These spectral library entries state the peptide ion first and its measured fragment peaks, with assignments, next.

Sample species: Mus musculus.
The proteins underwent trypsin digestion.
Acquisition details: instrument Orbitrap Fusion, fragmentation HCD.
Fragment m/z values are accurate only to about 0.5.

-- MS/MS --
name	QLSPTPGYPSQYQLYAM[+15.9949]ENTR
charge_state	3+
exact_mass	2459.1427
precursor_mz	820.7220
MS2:
129.15;49.07
130.11;36.05
136.09;90.75 (immonium Y)
159.09;38.33
175.11;35.00 (y1)
199.17;46.70
216.13;65.83
242.14;36.81 (b2)
313.25;31.16
329.20;31.21 (b3)
390.32;33.01 (y3)
527.22;28.12 (b5)
604.34;35.59
646.35;28.14
666.34;29.58 (y5)
716.53;38.83
737.30;60.94 (y6)
738.33;36.78 (y6 isotope)
789.22;60.67
793.45;34.60
799.49;42.33
809.54;45.08
836.50;48.98
844.48;65.96 (b8)
845.46;37.44 (b8 isotope)
900.42;100.00 (y7)
901.41;68.47 (y7 isotope)
936.49;39.06
950.55;48.28
956.88;38.57
967.76;62.19 (y16²⁺)
1013.48;68.27 (y8)
1014.52;48.41 (y8 isotope)
1018.90;85.06
1019.75;55.12
1073.78;51.22
1074.62;54.46
1142.49;29.28
1165.62;30.47
1222.56;34.83
ID confidence: almost certain, 99%

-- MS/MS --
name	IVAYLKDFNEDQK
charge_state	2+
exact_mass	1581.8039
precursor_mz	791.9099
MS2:
129.13;89.21 (y1-H2O)
130.06;26.10
136.08;46.11 (immonium Y)
147.11;41.01 (y1)
159.07;26.52
185.17;98.46 (a2)
213.18;100.00 (b2)
257.17;30.92 (y2-H2O)
258.15;52.16 (y2-NH3)
275.17;52.35 (y2)
284.19;95.16 (b3)
285.17;31.84
390.21;24.80 (y3)
419.23;40.13 (a4)
447.27;31.79 (b4)
633.23;24.54 (y5)
650.43;27.86 (y10²⁺)
686.02;87.16 (y11²⁺)
735.55;66.18 (y12²⁺)
780.45;30.85 (y6)
781.35;33.11
786.56;40.87
871.47;21.04
888.57;21.33
895.43;68.67 (y7)
896.42;35.64 (y7 isotope)
936.74;20.73
950.41;22.51 (b8)
1023.49;87.67 (y8)
1024.52;56.49 (y8 isotope)
1045.66;25.86
1051.22;25.83
1096.42;23.26
1136.52;58.33 (y9)
1137.58;43.25 (y9 isotope)
1299.63;25.66 (y10)
1300.60;20.47 (y10 isotope)
1308.63;31.02 (b11)
1370.63;47.14 (y11)
1371.65;40.28 (y11 isotope)
ID confidence: almost certain, 99%

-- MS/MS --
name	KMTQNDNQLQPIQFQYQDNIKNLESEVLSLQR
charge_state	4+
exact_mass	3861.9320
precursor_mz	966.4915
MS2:
129.16;14.22
183.17;12.68
339.20;16.49
416.47;10.94 (y3 or b7²⁺)
472.22;9.43 (b4-NH3)
480.92;25.29 (b8²⁺)
503.34;14.64 (y4)
515.01;8.18
537.23;8.70 (b9²⁺)
601.49;8.13 (b10²⁺)
616.42;16.49 (y5)
715.48;9.60 (y6)
844.51;8.51 (y7)
882.50;10.45
888.34;30.08 (y22³⁺)
889.05;24.07
931.51;20.23 (y8)
943.61;15.81 (y16²⁺)
960.47;24.08 (b8)
961.42;15.93 (b8 isotope)
1025.29;21.86 (y17²⁺)
1026.18;11.02
1060.59;12.37 (y9)
1073.51;18.93 (b9)
1074.49;12.63 (b9 isotope)
1089.26;16.00 (y18²⁺)
1162.89;37.08 (y19²⁺)
1163.73;21.47
1173.46;8.06
1201.57;37.79 (b10)
1202.57;23.17 (b10 isotope)
1218.00;11.99
1218.86;16.46
1226.89;32.32 (y20²⁺)
1227.72;21.33
1323.84;11.83
1332.01;100.00 (y22²⁺)
1332.88;64.11
1333.73;7.87
1387.94;9.76
ID confidence: almost certain, 99%